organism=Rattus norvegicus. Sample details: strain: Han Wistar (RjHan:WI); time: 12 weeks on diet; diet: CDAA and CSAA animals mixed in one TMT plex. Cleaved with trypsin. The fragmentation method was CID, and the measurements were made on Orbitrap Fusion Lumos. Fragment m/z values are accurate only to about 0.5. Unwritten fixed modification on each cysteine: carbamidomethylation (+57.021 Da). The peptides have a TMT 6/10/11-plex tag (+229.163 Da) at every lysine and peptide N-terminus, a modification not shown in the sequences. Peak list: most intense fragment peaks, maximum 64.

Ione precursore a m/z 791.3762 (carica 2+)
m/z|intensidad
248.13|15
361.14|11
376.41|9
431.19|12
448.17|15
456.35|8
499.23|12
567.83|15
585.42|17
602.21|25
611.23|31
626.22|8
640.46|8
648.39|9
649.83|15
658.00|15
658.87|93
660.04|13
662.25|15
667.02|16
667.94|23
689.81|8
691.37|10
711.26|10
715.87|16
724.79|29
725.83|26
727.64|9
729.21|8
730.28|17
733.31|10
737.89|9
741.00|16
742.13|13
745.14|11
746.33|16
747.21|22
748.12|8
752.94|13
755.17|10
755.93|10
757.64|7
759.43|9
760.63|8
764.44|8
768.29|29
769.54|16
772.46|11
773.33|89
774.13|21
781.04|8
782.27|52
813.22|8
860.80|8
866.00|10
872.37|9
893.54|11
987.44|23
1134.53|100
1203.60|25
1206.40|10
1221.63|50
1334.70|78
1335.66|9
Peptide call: LLEDGDDFSLND
Estimated probability: 0.99
PTMs: only the fixed ones
Elemental formula: C65[13C]4H105N14[15N]O27
Theoretical neutral mass: 1580.7409 Da
Matched intensity: 34%
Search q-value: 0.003
Observed mass: 1580.738 Da
Order not fixed by the main ion series: L1-L2, D4-G5, N11-D12
Fragment annotation:
* 248.13 = y2
* 361.14 = y3
* 431.19 = y4-NH3
* 448.17 = y4
* 456.35 = b2
* 585.42 = b3
* 757.64 = b5
* 782.27 = p-H2O++
* 872.37 = b6
* 987.44 = b7
* 1134.53 = b8
* 1203.60 = b9-H2O
* 1221.63 = b9
* 1334.70 = b10
* 1335.66 = b10 iso1